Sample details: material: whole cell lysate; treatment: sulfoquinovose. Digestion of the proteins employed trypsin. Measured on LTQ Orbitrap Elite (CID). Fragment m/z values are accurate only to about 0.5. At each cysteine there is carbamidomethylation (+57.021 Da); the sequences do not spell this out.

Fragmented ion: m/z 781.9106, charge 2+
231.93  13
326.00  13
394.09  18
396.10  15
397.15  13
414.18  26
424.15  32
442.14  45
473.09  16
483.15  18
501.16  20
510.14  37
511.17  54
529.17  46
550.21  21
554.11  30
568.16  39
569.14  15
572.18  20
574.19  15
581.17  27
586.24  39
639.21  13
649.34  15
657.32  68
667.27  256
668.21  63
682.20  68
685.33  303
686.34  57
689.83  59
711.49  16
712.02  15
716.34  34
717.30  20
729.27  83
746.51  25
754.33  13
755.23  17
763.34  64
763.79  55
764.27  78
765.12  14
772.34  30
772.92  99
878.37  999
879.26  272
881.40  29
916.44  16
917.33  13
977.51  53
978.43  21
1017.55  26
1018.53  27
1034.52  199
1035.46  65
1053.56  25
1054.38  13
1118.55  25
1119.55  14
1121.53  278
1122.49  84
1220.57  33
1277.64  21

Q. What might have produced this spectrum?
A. ALTGVSGVPVTAYDGR [99%]

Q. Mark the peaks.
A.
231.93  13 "unknown"
326.00  13 "unknown"
394.09  18 "unknown"
396.10  15 "unknown"
397.15  13 "unknown"
414.18  26 "a5"
424.15  32 "b5-H2O"
442.14  45 "b5"
473.09  16 "unknown"
483.15  18 "unknown"
501.16  20 "unknown"
510.14  37 "y4"
511.17  54 "b6-H2O"
529.17  46 "b6"
550.21  21 "unknown"
554.11  30 "unknown"
568.16  39 "b7-H2O"
569.14  15 "b7-H2O 13C"
572.18  20 "unknown"
574.19  15 "unknown"
581.17  27 "y5"
586.24  39 "b7"
639.21  13 "unknown"
649.34  15 "unknown"
657.32  68 "a8"
667.27  256 "b8-H2O"
668.21  63 "b8-H2O 13C"
682.20  68 "y6"
685.33  303 "b8"
686.34  57 "b8 13C"
689.83  59 "y14++"
711.49  16 "unknown"
712.02  15 "unknown"
716.34  34 "unknown"
717.30  20 "unknown"
729.27  83 "unknown"
746.51  25 "y15++"
754.33  13 "unknown"
755.23  17 "unknown"
763.34  64 "y7-H2O"
763.79  55 "unknown"
764.27  78 "unknown"
765.12  14 "unknown"
772.34  30 "unknown"
772.92  99 "prec-H2O++"
878.37  999 "y8"
879.26  272 "y8 13C"
881.40  29 "b10"
916.44  16 "unknown"
917.33  13 "unknown"
977.51  53 "y9"
978.43  21 "y9 13C"
1017.55  26 "unknown"
1018.53  27 "unknown"
1034.52  199 "y10"
1035.46  65 "unknown"
1053.56  25 "b12"
1054.38  13 "b12 13C"
1118.55  25 "unknown"
1119.55  14 "unknown"
1121.53  278 "y11"
1122.49  84 "y11 13C"
1220.57  33 "y12"
1277.64  21 "y13"

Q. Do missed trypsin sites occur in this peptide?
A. It has none.

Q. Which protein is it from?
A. Dihydrodipicolinate synthase family protein (HLI17_03015, A0A7Y2W3M7, Rhizobium laguerreae), residues 9 to 24 (shared; other genes: 1).